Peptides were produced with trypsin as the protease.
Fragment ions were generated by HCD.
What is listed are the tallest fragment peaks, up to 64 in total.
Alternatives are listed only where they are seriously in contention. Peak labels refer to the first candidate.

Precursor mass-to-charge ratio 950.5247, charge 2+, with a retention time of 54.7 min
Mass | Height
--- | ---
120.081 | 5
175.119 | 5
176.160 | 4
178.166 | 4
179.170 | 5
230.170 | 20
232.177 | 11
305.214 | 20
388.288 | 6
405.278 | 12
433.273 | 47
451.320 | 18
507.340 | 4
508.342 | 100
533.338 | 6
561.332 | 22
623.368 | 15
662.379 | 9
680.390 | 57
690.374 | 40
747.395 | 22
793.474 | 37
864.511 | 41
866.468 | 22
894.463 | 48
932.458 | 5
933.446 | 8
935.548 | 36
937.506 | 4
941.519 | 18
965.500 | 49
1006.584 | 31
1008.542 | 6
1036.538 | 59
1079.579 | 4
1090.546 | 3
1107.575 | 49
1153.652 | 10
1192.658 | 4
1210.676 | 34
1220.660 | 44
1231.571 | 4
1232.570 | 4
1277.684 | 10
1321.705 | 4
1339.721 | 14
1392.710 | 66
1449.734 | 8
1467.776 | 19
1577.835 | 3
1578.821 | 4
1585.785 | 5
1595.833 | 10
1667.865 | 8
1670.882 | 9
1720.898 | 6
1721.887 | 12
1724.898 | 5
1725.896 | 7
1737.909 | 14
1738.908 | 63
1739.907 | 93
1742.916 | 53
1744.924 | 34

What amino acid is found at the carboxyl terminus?
K (lysine).

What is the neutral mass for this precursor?
Computed: 1899.035 Da. Method: (m/z − 1.00728) × 2.

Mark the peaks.
451.32 -> y1 | 508.34 -> y2 | 623.37 -> y3 | 680.39 -> y4 | 793.47 -> y5 | 864.51 -> y6 | 935.55 -> y7 | 1006.58 -> y8 | 1153.65 -> y9 | 1210.68 -> y10 | 1339.72 -> y11 | 1467.78 -> y12 | 433.27 -> b1 | 561.33 -> b2 | 690.37 -> b3 | 747.40 -> b4 | 894.46 -> b5 | 965.50 -> b6 | 1036.54 -> b7 | 1107.58 -> b8 | 1220.66 -> b9 | 1277.68 -> b10 | 1392.71 -> b11 | 1449.73 -> b12 | 1192.66 -> y10-H2O | 1321.71 -> y11-H2O | 1090.55 -> b8-NH3 | 405.28 -> a1 | 533.34 -> a2 | 662.38 -> a3 | 866.47 -> a5 | 937.51 -> a6 | 1008.54 -> a7 | 1079.58 -> a8 | 941.52 -> precursor-H2O^2 | 120.08 -> immonium F | 305.21 -> whole tag

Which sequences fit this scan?
[TMTpro]-QQEGFAAALGDGK[TMTpro] (near certain, 99%)

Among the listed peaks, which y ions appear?
y1, y2, y3, y4, y5, y6, y7, y8, y9, y10, y11 and y12.

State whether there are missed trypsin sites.
None were missed.

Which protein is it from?
Large ribosomal subunit protein bL20m (Mrpl20, Q9CQL4), residues 124 to 136.

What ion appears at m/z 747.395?
Ion b4 is the peak at m/z 747.395: the first 4 residues (QQEG), charge 1+.